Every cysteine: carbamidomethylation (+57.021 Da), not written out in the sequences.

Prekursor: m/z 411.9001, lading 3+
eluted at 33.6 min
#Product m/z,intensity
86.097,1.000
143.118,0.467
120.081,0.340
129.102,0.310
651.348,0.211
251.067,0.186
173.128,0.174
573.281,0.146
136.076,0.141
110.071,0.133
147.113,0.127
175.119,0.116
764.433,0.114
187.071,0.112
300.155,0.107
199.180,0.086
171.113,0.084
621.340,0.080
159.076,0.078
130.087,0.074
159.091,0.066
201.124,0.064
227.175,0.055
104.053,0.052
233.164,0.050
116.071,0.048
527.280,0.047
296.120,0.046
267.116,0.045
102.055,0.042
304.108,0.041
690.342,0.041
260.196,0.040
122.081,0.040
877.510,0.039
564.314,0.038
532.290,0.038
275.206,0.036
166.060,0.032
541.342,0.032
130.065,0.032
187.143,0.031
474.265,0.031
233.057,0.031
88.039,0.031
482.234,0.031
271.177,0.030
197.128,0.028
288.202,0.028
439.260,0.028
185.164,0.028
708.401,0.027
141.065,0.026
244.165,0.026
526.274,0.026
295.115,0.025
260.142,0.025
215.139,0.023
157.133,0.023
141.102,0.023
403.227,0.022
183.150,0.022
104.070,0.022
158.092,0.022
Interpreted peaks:
y1: 147.113
y2: 275.206
y5: 564.314
y6: 651.348
y7: 764.433
y8: 877.510
y8^2: 439.260
y10^2: 532.290
b2: 171.113
y1-H2O: 129.102
y1-NH3: 130.087
a2: 143.118
internal SA-H2O: 141.065
internal SA: 159.076
internal IS-CO: 173.128
internal GE: 187.071
internal LI-CO: 199.180
internal IS: 201.124
internal LI: 227.175
internal MK: 260.142
internal IGE: 300.155
immonium L/I: 86.097
immonium E: 102.055
immonium M: 104.053
Peptide matches:
1) GIGELISSAMKK - 0.99
Modified residues: none
Molecular formula: C53H96N14O17S
Monoisotopic mass: 1232.6799 Da
Error: -1.1 ppm
Explained intensity: 60%
Cleavages seen: 7 of 11
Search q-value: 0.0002
Stretches of unproven order: G1-I2, G3-E4, S8-M10

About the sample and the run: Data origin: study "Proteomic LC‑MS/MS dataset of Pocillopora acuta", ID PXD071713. Biological source: Pocillopora acuta. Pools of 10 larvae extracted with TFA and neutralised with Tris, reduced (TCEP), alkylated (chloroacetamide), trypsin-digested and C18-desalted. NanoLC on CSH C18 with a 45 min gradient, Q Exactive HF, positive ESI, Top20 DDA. Sample conditions: material: whole larvae (pool of 10); time: stage 4 settler. Proteolytic enzyme: trypsin. Fragmentation: HCD; instrument: Q Exactive HF.